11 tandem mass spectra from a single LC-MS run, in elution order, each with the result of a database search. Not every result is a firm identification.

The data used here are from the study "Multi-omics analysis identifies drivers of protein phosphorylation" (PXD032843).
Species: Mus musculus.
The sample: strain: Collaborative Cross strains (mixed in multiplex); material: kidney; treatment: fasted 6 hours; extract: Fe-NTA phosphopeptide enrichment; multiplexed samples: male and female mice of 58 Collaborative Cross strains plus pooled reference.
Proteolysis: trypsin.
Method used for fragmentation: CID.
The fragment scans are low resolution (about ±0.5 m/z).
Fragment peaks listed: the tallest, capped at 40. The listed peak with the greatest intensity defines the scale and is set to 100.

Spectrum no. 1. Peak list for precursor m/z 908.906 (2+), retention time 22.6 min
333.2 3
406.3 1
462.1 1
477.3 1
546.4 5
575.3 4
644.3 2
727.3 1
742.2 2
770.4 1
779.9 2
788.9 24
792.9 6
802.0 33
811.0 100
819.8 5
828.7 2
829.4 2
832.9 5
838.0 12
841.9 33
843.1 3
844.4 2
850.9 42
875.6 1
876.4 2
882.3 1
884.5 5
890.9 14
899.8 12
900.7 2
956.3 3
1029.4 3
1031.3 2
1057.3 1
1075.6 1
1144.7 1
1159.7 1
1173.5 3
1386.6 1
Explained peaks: y3 333.2 | y5 575.3 | y9 1029.4 | y11 1173.5 | b2 477.3 | y8-H3PO4 844.4 | b3-H3PO4 546.4 | b7-H3PO4 876.4 | b7-H2O 956.3 | b11-H3PO4 1386.6 | p-H2O^2 899.8
Ranked matches: {"(+304.21)-TAS(+79.97)GSSVTS(+79.97)LEGTR": "65%", "(+304.21)-TAS(+79.97)GSSVT(+79.97)SLEGTR": "20%", "anything else": "15%"}
Measured neutral mass: 1815.797 Da

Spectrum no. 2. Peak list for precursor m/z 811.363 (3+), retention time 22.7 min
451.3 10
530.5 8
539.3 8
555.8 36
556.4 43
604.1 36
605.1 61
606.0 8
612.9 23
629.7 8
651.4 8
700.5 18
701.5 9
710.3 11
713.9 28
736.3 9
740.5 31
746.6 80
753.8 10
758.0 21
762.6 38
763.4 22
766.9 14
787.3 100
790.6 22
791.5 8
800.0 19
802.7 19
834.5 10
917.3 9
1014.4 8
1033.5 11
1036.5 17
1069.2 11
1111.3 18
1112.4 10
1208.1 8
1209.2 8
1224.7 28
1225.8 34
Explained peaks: y7 917.3 | y8 1014.4 | y9 1111.3 | y9^2 556.4 | y13^2 800.0 | b6 834.5 | b9 1224.7 | b9^2 612.9 | b11^2 710.3 | b8-H2O^2 530.5 | b3 or y10^2 605.1 | y9 13C 1112.4
Ranked matches: {"(+304.21)-NVSAGTQDM(+15.99)PPPPS(+79.97)DYAER": "75%", "(+304.21)-NVSAGTQDM(+15.99)PPPPSDY(+79.97)AER": "15%"}
Measured neutral mass: 2431.067 Da

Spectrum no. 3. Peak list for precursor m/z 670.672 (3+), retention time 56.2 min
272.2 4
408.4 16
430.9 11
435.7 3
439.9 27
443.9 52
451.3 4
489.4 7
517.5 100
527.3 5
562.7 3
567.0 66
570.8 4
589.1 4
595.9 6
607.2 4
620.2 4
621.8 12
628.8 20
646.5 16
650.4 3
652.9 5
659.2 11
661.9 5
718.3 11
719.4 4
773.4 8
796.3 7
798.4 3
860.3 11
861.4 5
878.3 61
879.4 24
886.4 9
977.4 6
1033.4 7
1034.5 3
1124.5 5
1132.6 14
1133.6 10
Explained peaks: y2 272.2 | y5 527.3 | y8 878.3 | y8^2 439.9 | y9 977.4 | y9^2 489.4 | y10 1124.5 | y10^2 562.7 | y12^2 646.5 | b4 718.3 | b5^2 408.4 | b6 886.4 | b6^2 443.9 | b7 1033.4 | b7^2 517.5 | b8 1132.6 | b8^2 567.0 | b10^2 659.2 | y8-H2O 860.3 | y8-H2O^2 430.9 | b5-NH3 798.4 | y8-H2O 13C 861.4 | b7 13C 1034.5 | b8 13C 1133.6
Ranked matches: {"(+304.21)-GIENPAFVPSS(+79.97)PGTPR": "60%", "(+304.21)-GIENPAFVPSSPGT(+79.97)PR": "35%", "(+304.21)-GIENPAFVPS(+79.97)SPGTPR": "5%"}
Measured neutral mass: 2008.994 Da

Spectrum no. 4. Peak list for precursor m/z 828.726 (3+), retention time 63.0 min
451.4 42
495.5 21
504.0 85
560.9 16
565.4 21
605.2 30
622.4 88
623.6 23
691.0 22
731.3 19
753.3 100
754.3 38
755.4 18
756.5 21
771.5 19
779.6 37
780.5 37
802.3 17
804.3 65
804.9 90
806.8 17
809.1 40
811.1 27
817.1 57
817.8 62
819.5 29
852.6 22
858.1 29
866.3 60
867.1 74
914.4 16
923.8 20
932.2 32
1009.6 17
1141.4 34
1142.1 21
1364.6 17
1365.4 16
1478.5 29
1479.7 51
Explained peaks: y1 451.4 | y2 565.4 | y3 622.4 | y4 753.3 | y5 852.6 | y7^2 504.0 | y8^2 560.9 | b9 1364.6 | b10 1478.5 | b12^2 817.1 | b13^2 866.3 | b14^2 932.2 | b11-H2O^2 779.6 | y10^2 or b10-H3PO4^2 691.0 | y3 13C 623.6 | y4 13C 754.3 | b9 13C 1365.4
Ranked matches: {"(+304.21)-SDSS(+79.97)LETMENPGVMGNK(+304.21)": "40%", "(+304.21)-SDS(+79.97)SLETMENPGVMGNK(+304.21)": "35%", "(+304.21)-SDSSLET(+79.97)MENPGVMGNK(+304.21)": "20%"}
Measured neutral mass: 2483.156 Da

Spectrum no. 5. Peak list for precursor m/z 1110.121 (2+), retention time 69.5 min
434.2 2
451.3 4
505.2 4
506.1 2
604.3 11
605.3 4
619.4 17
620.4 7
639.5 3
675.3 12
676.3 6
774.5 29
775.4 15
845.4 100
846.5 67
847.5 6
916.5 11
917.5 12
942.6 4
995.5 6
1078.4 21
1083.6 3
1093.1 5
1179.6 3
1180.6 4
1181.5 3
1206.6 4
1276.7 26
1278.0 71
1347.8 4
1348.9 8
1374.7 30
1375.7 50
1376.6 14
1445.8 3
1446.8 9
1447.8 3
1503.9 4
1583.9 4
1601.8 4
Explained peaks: y1 451.3 | y3 619.4 | y6 916.5 | y7 1083.6 | y8 1180.6 | y10 1374.7 | y11 1445.8 | b3 604.3 | b4 675.3 | b5 774.5 | b6 845.4 | b7 942.6 | y9-H3PO4 1179.6 | y10-H3PO4 1276.7 | y11-H3PO4 1347.8 | y12-H3PO4 1446.8 | b3 13C 605.3 | y3 13C 620.4 | b4 13C 676.3 | b5 13C 775.4 | b6 13C 846.5 | y8 13C 1181.5 | y12-H3PO4 13C 1447.8
Ranked matches: {"(+304.21)-EAVAVAPPPS(+79.97)PSLPAK(+304.21)": "90%", "(+304.21)-EAVAVAPPPSPS(+79.97)LPAK(+304.21)": "5%"}
Elemental formula: C86[13C]14H166N19[15N]4O30P
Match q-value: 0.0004
Measured neutral mass: 2218.227 Da

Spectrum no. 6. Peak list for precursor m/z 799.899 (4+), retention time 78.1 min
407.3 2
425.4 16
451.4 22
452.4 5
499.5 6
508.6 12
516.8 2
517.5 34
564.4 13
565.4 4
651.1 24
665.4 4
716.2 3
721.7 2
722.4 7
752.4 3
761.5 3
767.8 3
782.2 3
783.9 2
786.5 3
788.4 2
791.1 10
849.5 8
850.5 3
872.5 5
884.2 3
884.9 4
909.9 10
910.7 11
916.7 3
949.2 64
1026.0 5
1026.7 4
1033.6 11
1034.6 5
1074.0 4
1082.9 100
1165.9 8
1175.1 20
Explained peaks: y1 451.4 | y2 564.4 | y3 665.4 | y4 752.4 | y5 849.5 | y5^2 425.4 | y7 1033.6 | y7^2 517.5 | y10^2 651.1 | b15^2 949.2 | b17^2 1026.0 | b18^2 1082.9 | b20-H2O^2 or b20-NH3^2 1165.9 | y1 13C 452.4 | y2 13C 565.4 | y5 13C 850.5 | y7 13C 1034.6
Ranked matches: {"(+304.21)-S(+79.97)PGSGSQSSGWHEVEPGLPSPSTLK(+304.21)": "35%", "(+304.21)-SPGSGSQSS(+79.97)GWHEVEPGLPSPSTLK(+304.21)": "15%", "(+304.21)-SPGSGSQS(+79.97)SGWHEVEPGLPSPSTLK(+304.21)": "15%", "(+304.21)-SPGSGS(+79.97)QSSGWHEVEPGLPSPSTLK(+304.21)": "15%", "anything else": "20%"}
Measured neutral mass: 3195.567 Da

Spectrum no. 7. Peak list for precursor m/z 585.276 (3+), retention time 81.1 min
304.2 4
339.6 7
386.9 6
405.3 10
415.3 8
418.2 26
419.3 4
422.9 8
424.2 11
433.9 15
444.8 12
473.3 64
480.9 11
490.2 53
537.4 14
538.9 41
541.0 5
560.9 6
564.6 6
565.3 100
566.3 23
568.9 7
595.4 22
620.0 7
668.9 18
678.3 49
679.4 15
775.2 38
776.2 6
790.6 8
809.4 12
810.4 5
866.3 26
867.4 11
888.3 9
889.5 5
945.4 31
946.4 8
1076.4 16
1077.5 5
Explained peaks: y2 304.2 | y3 418.2 | y4 565.3 | y5 678.3 | y5^2 339.6 | y6 809.4 | y6^2 405.3 | y7 866.3 | y7^2 433.9 | y8^2 490.2 | b4 775.2 | b5 888.3 | b5^2 444.8 | b6 945.4 | b6^2 473.3 | b7 1076.4 | b7^2 538.9 | b8^2 595.4 | b9^2 668.9 | b6-H3PO4^2 424.2 | b9-H3PO4^2 620.0 | y3 13C 419.3 | y4 13C 566.3 | y5 13C 679.4 | b4 13C 776.2 | y6 13C 810.4 | y7 13C 867.4 | b6 13C 946.4 | b7 13C 1077.5
Ranked matches: {"(+304.21)-SS(+79.97)SELGMIFNER": "50%", "(+304.21)-SSS(+79.97)ELGMIFNER": "25%", "(+304.21)-S(+79.97)SSELGMIFNER": "20%"}
Measured neutral mass: 1752.806 Da

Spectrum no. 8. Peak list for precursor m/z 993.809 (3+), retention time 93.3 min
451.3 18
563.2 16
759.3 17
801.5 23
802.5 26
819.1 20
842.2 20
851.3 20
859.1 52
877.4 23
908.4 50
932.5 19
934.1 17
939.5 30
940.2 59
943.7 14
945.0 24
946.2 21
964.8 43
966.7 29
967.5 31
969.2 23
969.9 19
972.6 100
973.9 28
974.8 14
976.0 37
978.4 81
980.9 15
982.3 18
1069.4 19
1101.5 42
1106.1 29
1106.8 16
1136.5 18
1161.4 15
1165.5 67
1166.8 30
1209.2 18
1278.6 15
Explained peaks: y3 451.3 | y9 1165.5 | y10 1278.6 | y13^2 801.5 | y20^2 1209.2 | b2 563.2 | b4 759.3 | b12^2 851.3 | b13^2 908.4 | b12-H3PO4^2 802.5 | b15-H3PO4^2 980.9 | y14^2 or b13-H3PO4^2 859.1
Ranked matches: {"(+304.21)-EEPVLT(+79.97)PIDEGHLPM(+15.99)INQDEFR": "90%"}
Elemental formula: C121[13C]7H201N30[15N]2O45PS
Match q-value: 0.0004
Measured neutral mass: 2978.405 Da

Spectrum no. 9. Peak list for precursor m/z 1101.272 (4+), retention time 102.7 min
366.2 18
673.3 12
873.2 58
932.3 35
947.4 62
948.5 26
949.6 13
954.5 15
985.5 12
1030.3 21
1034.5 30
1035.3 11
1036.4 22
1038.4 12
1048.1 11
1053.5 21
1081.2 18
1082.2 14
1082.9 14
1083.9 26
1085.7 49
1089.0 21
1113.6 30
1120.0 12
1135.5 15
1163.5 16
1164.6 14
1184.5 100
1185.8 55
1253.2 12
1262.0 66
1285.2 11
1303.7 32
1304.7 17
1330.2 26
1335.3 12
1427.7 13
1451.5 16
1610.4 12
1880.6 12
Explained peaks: y9 947.4 | y10 1034.5 | y11 1135.5 | y13 1303.7 | y18^2 873.2 | y19^2 954.5 | y20^2 1036.4 | y22^2 1120.0 | y23^2 1163.5 | y25^2 1262.0 | y26^2 1335.3 | b7 985.5 | b8 1113.6 | b9 1184.5 | y9 13C 948.5 | y10 13C 1035.3 | y13 13C 1304.7
Ranked matches: {"(+304.21)-QSSASGYQAPST(+79.97)PSFPVSPAYYPGLSSPATSPSPDSAAFR": "30%", "(+304.21)-QSSASGYQAPSTPSFPVS(+79.97)PAYYPGLSSPATSPSPDSAAFR": "25%", "(+304.21)-QSSASGYQAPS(+79.97)TPSFPVSPAYYPGLSSPATSPSPDSAAFR": "20%", "(+304.21)-QSSASGYQAPSTPS(+79.97)FPVSPAYYPGLSSPATSPSPDSAAFR": "10%"}
Measured neutral mass: 4401.059 Da

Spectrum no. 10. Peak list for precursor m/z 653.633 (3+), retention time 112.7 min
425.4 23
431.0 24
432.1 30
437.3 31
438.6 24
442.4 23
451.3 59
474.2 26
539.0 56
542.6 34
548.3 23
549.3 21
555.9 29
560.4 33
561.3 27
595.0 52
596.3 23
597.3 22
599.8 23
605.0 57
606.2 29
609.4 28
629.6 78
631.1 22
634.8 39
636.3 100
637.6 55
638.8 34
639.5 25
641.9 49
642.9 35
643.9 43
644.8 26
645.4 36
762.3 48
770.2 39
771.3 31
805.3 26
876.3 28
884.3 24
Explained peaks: y3 437.3 | y6 770.2 | y7^2 442.4 | y9^2 542.6 | b4 805.3 | b5 876.3 | b7^2 539.0 | b11^2 762.3
Ranked matches: {"(+304.21)-SS(+79.97)VFAAEIM(+15.99)DAFDR": "70%", "(+304.21)-S(+79.97)SVFAAEIM(+15.99)DAFDR": "20%"}
Measured neutral mass: 1957.877 Da

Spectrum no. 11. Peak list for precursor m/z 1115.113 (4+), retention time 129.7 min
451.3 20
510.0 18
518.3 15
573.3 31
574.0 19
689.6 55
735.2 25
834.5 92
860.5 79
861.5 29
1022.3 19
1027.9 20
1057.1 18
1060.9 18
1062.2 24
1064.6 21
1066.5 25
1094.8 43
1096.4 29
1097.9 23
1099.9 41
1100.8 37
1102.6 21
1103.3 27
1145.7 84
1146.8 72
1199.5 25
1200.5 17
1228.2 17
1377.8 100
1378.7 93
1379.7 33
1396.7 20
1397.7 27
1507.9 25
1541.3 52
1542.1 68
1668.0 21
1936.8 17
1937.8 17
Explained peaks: y1 451.3 | y9 1145.7 | y9^2 573.3 | y12^2 735.2 | y14^2 834.5 | b6 860.5 | b11 1377.8 | b11^2 689.6 | b16 1936.8 | b26^2 1396.7 | b6 13C 861.5 | y9 13C 1146.8 | b11 13C 1378.7 | b16 13C 1937.8
Ranked matches: {"(+304.21)-ASPATQPPPLLPPST(+79.97)PGPDATVVGSAPTPLLPPSATAAVK(+304.21)": "25%", "(+304.21)-ASPATQPPPLLPPS(+79.97)TPGPDATVVGSAPTPLLPPSATAAVK(+304.21)": "10%", "(+304.21)-ASPATQPPPLLPPSTPGPDATVVGS(+79.97)APTPLLPPSATAAVK(+304.21)": "10%", "(+304.21)-ASPATQPPPLLPPSTPGPDATVVGSAPT(+79.97)PLLPPSATAAVK(+304.21)": "10%", "anything else": "45%"}
Measured neutral mass: 4456.423 Da